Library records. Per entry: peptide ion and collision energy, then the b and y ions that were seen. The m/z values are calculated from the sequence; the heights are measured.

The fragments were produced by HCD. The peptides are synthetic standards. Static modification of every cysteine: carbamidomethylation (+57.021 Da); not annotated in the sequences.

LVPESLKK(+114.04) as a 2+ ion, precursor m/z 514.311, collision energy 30
213.16 | 80 <b2>
389.25 | 30 <y2>
408.23 | 999 <y6^2>
457.77 | 10 <y7^2>
502.33 | 10 <y3>
589.37 | 130 <y4>
718.41 | 80 <y5>
815.46 | 350 <y6>

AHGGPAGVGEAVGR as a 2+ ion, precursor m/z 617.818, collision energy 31
175.12 | 140 <y1>
209.10 | 779 <b2>
232.14 | 40 <y2>
266.12 | 160 <b3>
323.15 | 150 <b4>
402.25 | 50 <y4>
491.24 | 30 <b6>
582.30 | 390 <y13^2>
588.31 | 120 <y6>
647.33 | 50 <b8>
687.38 | 30 <y7>
744.40 | 100 <y8>
815.44 | 40 <y9>
904.43 | 20 <b11>
912.49 | 220 <y10>
969.51 | 220 <y11>
1026.53 | 999 <y12>

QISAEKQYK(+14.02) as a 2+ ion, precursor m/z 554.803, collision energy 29
161.13 | 90 <y1>
242.15 | 120 <b2>
324.19 | 110 <y2>
329.18 | 20 <b3>
434.23 | 260 <y7^2>
452.25 | 100 <y3>
490.77 | 50 <y8^2>
580.35 | 190 <y4>
709.39 | 150 <y5>
780.43 | 100 <y6>
867.46 | 999 <y7>
980.54 | 30 <y8>

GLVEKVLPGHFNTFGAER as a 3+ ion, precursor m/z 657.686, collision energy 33
171.11 | 250 <b2>
175.12 | 230 <y1>
270.18 | 220 <b3>
399.22 | 120 <b4>
432.22 | 170 <y4>
515.81 | 160 <b10^2>
527.32 | 30 <b5>
539.76 | 290 <y9^2>
568.27 | 100 <y10^2>
579.29 | 210 <y5>
616.79 | 999 <y11^2>
626.39 | 170 <b6>
673.34 | 350 <y12^2>
680.34 | 230 <y6>
722.87 | 100 <y13^2>
739.47 | 160 <b7>
786.92 | 130 <y14^2>
794.38 | 629 <y7>
851.44 | 150 <y15^2>
893.55 | 170 <b9>
900.97 | 40 <y16^2>
941.45 | 549 <y8>
1030.60 | 30 <b10>
1078.51 | 80 <y9>
1135.53 | 90 <y10>
1232.58 | 420 <y11>

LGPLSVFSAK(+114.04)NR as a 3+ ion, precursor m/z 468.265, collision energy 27
171.11 | 270 <b2>
175.12 | 70 <y1>
266.15 | 80 <y3^2>
268.17 | 180 <b3>
289.16 | 320 <y2>
301.67 | 150 <y4^2>
345.19 | 230 <y5^2>
381.25 | 50 <b4>
418.72 | 310 <y6^2>
468.26 | 170 <y7^2>
511.77 | 150 <y8^2>
531.30 | 519 <y3>
567.35 | 120 <b6>
568.31 | 90 <y9^2>
602.34 | 519 <y4>
616.84 | 480 <y10^2>
645.35 | 450 <y11^2>
689.37 | 999 <y5>
714.42 | 30 <b7>
836.44 | 679 <y6>
935.51 | 130 <y7>
1022.54 | 280 <y8>
1135.62 | 50 <y9>

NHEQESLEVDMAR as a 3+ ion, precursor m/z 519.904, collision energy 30
175.12 | 160 <y1>
246.16 | 150 <y2>
246.62 | 20 <y4^2>
252.11 | 140 <b2>
255.11 | 20 <b4^2>
296.15 | 70 <y5^2>
319.63 | 50 <b5^2>
363.15 | 130 <b6^2>
377.20 | 480 <y3>
381.15 | 130 <b3>
417.21 | 20 <y7^2>
419.69 | 20 <b7^2>
484.21 | 20 <b8^2>
492.22 | 939 <y4>
509.21 | 210 <b4>
591.29 | 999 <y5>
638.25 | 310 <b5>
720.33 | 859 <y6>
722.33 | 50 <y12^2>
725.28 | 509 <b6>
833.42 | 130 <y7>
838.37 | 200 <b7>
920.45 | 50 <y8>
967.41 | 230 <b8>

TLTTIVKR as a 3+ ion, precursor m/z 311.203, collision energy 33
175.12 | 999 <y1>
215.14 | 130 <b2>
303.21 | 360 <y2>
308.71 | 80 <y5^2>
316.19 | 50 <b3>
359.23 | 40 <y6^2>
402.28 | 909 <y3>
515.37 | 749 <y4>
616.41 | 360 <y5>
717.46 | 150 <y6>

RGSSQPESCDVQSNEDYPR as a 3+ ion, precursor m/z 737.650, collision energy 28
175.12 | 40 <y1>
272.17 | 340 <y2>
307.16 | 10 <b6^2>
371.68 | 60 <b7^2>
388.19 | 40 <b4>
415.19 | 70 <b8^2>
435.24 | 220 <y3>
440.69 | 20 <y7^2>
495.21 | 20 <b9^2>
504.72 | 70 <y8^2>
516.25 | 999 <b5>
550.26 | 150 <y4>
552.72 | 280 <b10^2>
554.26 | 30 <y9^2>
602.26 | 160 <b11^2>
666.29 | 90 <b12^2>
679.30 | 140 <y5>
691.79 | 10 <y11^2>
709.80 | 70 <b13^2>
742.35 | 290 <b7>
793.35 | 220 <y6>
829.38 | 190 <b8>
831.34 | 60 <b15^2>
848.35 | 130 <y14^2>
880.38 | 699 <y7>
888.86 | 40 <b16^2>
989.41 | 80 <b9>
1008.44 | 559 <y8>
1104.44 | 440 <b10>
1107.51 | 80 <y9>
1203.51 | 210 <b11>
1222.53 | 80 <y10>
1331.56 | 70 <b12>
1382.56 | 20 <y11>
1469.60 | 40 <y12>

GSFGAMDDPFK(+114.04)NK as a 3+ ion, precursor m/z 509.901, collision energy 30
145.06 | 180 <b2>
147.11 | 280 <y1>
261.16 | 230 <y2>
292.13 | 70 <b3>
374.21 | 410 <y5^2>
489.24 | 50 <y7^2>
503.29 | 220 <y3>
554.76 | 110 <y8^2>
590.28 | 230 <y9^2>
618.79 | 90 <y10^2>
650.36 | 250 <y4>
692.32 | 70 <y11^2>
747.41 | 999 <y5>
862.44 | 260 <y6>
977.47 | 350 <y7>
1108.51 | 40 <y8>

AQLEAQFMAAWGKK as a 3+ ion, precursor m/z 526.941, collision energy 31
147.11 | 200 <y1>
200.10 | 999 <b2>
313.19 | 90 <b3>
330.70 | 20 <y6^2>
332.23 | 240 <y3>
396.22 | 30 <y7^2>
442.23 | 130 <b4>
469.75 | 50 <y8^2>
513.27 | 90 <b5>
518.31 | 310 <y4>
533.78 | 100 <y9^2>
569.30 | 350 <y10^2>
589.35 | 340 <y5>
633.82 | 250 <y11^2>
641.33 | 80 <b6>
660.38 | 799 <y6>
690.36 | 559 <y12^2>
788.39 | 100 <b7>
791.42 | 529 <y7>
938.49 | 749 <y8>
1066.55 | 150 <y9>
1137.59 | 290 <y10>

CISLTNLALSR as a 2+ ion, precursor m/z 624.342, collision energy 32
175.12 | 30 <y1>
262.15 | 40 <y2>
274.12 | 150 <b2>
361.15 | 100 <b3>
375.24 | 40 <y3>
446.27 | 70 <y4>
559.36 | 50 <y5>
673.40 | 120 <y6>
774.45 | 310 <y7>
887.53 | 160 <y8>
974.56 | 999 <y9>
986.53 | 10 <b9>
1087.65 | 20 <y10>

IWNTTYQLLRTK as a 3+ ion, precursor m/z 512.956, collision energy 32
147.11 | 50 <y1>
248.16 | 90 <y2>
300.17 | 290 <b2>
315.72 | 20 <y5^2>
379.75 | 30 <y6^2>
404.26 | 250 <y3>
414.21 | 30 <b3>
461.28 | 110 <y7^2>
511.80 | 210 <y8^2>
515.26 | 20 <b4>
517.35 | 390 <y4>
562.33 | 310 <y9^2>
616.31 | 20 <b5>
619.35 | 999 <y10^2>
630.43 | 500 <y5>
695.88 | 50 <b11^2>
712.39 | 709 <y11^2>
758.49 | 490 <y6>
921.55 | 390 <y7>
1022.60 | 310 <y8>
1123.65 | 160 <y9>
1237.69 | 50 <y10>

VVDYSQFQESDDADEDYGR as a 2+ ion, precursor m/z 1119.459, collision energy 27
175.12 | 60 <y1>
199.14 | 210 <b2>
232.14 | 250 <y2>
314.17 | 569 <b3>
395.20 | 370 <y3>
477.23 | 120 <b4>
510.23 | 230 <y4>
564.27 | 160 <b5>
639.27 | 300 <y5>
692.33 | 190 <b6>
754.30 | 300 <y6>
773.80 | 60 <y13^2>
825.34 | 280 <y7>
837.83 | 70 <y14^2>
839.39 | 240 <b7>
881.35 | 70 <y15^2>
940.36 | 280 <y8>
962.88 | 100 <y16^2>
967.45 | 160 <b8>
1020.39 | 70 <y17^2>
1055.39 | 340 <y9>
1096.49 | 110 <b9>
1142.42 | 999 <y10>
1271.47 | 789 <y11>
1399.52 | 679 <y12>
1546.59 | 749 <y13>
1674.65 | 250 <y14>
1761.68 | 430 <y15>

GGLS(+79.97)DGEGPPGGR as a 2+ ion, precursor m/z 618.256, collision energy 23
175.12 | 110 <y1>
228.13 | 100 <b3>
232.14 | 70 <y2>
289.16 | 80 <y3>
386.21 | 200 <y4>
483.27 | 549 <y5>
510.16 | 70 <b5>
540.29 | 999 <y6>
589.75 | 300 <y12^2>
669.33 | 190 <y7>
726.35 | 340 <y8>
841.38 | 110 <y9>
1008.38 | 180 <y10>